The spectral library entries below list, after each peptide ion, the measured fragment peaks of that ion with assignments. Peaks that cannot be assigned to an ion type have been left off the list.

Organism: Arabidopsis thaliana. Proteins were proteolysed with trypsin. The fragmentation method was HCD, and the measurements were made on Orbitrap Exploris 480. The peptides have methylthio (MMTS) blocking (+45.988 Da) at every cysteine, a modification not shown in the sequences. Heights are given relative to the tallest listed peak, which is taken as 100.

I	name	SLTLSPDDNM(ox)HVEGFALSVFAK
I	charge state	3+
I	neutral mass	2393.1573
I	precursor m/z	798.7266
> 1304.715:11 = y12
> 1167.644:14 = y11
> 1097.527:6 = y20²⁺
> 1068.576:32 = y10
> 1047.018:8 = y19²⁺
> 1038.002:6 = y19-H2O²⁺
> 990.466:29 = y18²⁺
> 958.971:22 = y18-CH4SO²⁺ M+1
> 958.471:14 = y18-CH4SO²⁺
> 946.948:50 = y17²⁺
> 939.534:13 = y9
> 914.950:28 = y17-CH4SO²⁺
> 783.398:9 = y14²⁺
> 735.444:6 = y7
> 664.402:9 = y6
> 551.321:15 = y5
> 484.281:7 = b5-H2O
> 464.288:12 = y4
> 397.246:18 = b4-H2O
> 365.219:26 = y3
> 334.177:6 = int(SVF)
> 302.172:53 = b3
> 284.161:52 = b3-H2O
> 218.151:21 = y2
> 215.140:22 = int(LT)
> 201.124:69 = b2
> 200.140:7 = y2-H2O
> 197.129:7 = int(LT-H2O)
> 187.145:32 = int(LT-CO)
> 173.129:100 = a2
> 147.113:16 = y1
> 130.087:8 = y1-NH3
> 129.103:20 = y1-H2O
> 120.081:37 = immonium F
Certainty: secure, 99%

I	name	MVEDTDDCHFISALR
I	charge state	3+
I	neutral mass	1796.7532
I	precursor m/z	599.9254
> 1438.609:3 = y12
> 1323.589:3 = y11
> 1222.542:7 = y10
> 1107.508:8 = y9
> 992.482:10 = y8
> 843.486:16 = y7
> 834.362:6 = y14²⁺ M+1
> 833.865:5 = y14²⁺
> 784.331:16 = y13²⁺
> 775.326:19 = y13-H2O²⁺
> 719.811:15 = y12²⁺
> 710.802:3 = y12-H2O²⁺
> 706.426:41 = y6
> 662.297:17 = y11²⁺
> 612.272:5 = y10²⁺ M+1
> 611.773:4 = y10²⁺
> 559.357:24 = y5
> 554.258:5 = y9²⁺
> 496.745:8 = y8²⁺
> 447.136:2 = int(DTDD)
> 446.273:25 = y4
> 422.246:9 = y7²⁺
> 359.242:4 = y3
> 332.110:4 = int(DTD)
> 288.204:3 = y2
> 287.064:4 = int(CH)
> 245.078:5 = int(ED)
> 231.117:18 = b2
> 229.119:4 = int(VE)
> 227.067:4 = int(ED-H2O)
> 217.083:6 = int(DT)
> 203.122:100 = a2
> 201.124:4 = int(IS)
> 199.072:3 = int(DT-H2O)
> 175.119:24 = y1
> 158.093:3 = y1-NH3
> 120.081:2 = immonium F
Certainty: secure, 99%

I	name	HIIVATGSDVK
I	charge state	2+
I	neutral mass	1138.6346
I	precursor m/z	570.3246
> 1002.583:18 = y10
> 894.471:13 = b9
> 889.501:75 = y9
> 876.465:4 = b9-H2O
> 871.494:4 = y9-H2O
> 776.416:24 = y8
> 677.347:25 = y7
> 635.389:5 = b6
> 617.380:3 = b6-H2O
> 606.311:14 = y6
> 534.343:5 = b5
> 505.264:8 = y5
> 463.305:9 = b4
> 448.241:4 = y4
> 364.235:17 = b3
> 361.209:4 = y3
> 361.136:5 = int(TGSD)
> 346.225:22 = b3-H2O
> 337.704:3 = b7-H2O²⁺
> 284.198:2 = int(IVA)
> 251.151:63 = b2
> 246.182:20 = y2
> 227.176:3 = int(II)
> 223.156:100 = a2
> 213.162:2 = int(IV)
> 199.181:2 = int(II-CO)
> 185.166:3 = int(IV-CO)
> 147.113:20 = y1
> 130.087:12 = y1-NH3
> 129.102:13 = y1-H2O
Certainty: secure, 99%

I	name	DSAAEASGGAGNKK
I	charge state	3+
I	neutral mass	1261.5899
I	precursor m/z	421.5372
> 918.470:17 = y10
> 900.456:6 = y10-H2O
> 789.423:73 = y9
> 771.414:6 = y9-H2O
> 718.386:77 = y8
> 701.361:6 = y8-NH3
> 631.353:59 = y7
> 614.329:5 = y7-NH3
> 574.334:23 = y6
> 530.774:22 = y12²⁺
> 517.311:15 = y5
> 495.255:34 = y11²⁺
> 459.737:19 = y10²⁺
> 450.732:46 = y10-H2O²⁺
> 446.274:24 = y4
> 395.215:40 = y9²⁺
> 389.250:6 = y3
> 359.697:36 = y8²⁺
> 350.691:4 = y8-H2O²⁺
> 345.142:7 = b4
> 327.131:9 = b4-H2O
> 316.181:28 = y7²⁺
> 287.670:13 = y6²⁺
> 275.208:5 = y2
> 274.104:8 = b3
> 272.125:36 = int(AAE)
> 256.093:42 = b3-H2O
> 254.114:4 = int(AAE-H2O)
> 243.146:5 = int(NK)
> 203.067:41 = b2
> 201.088:59 = int(AE)
> 185.056:67 = b2-H2O
> 183.077:8 = int(AE-H2O)
> 175.072:100 = a2
> 173.092:47 = int(AE-CO)
> 159.077:21 = int(SA)
> 147.113:13 = y1
> 145.061:6 = int(SG)
> 143.082:38 = int(AA)
> 131.082:22 = int(SA-CO)
> 129.103:28 = y1-H2O
> 129.066:6 = int(GA)
Certainty: secure, 99%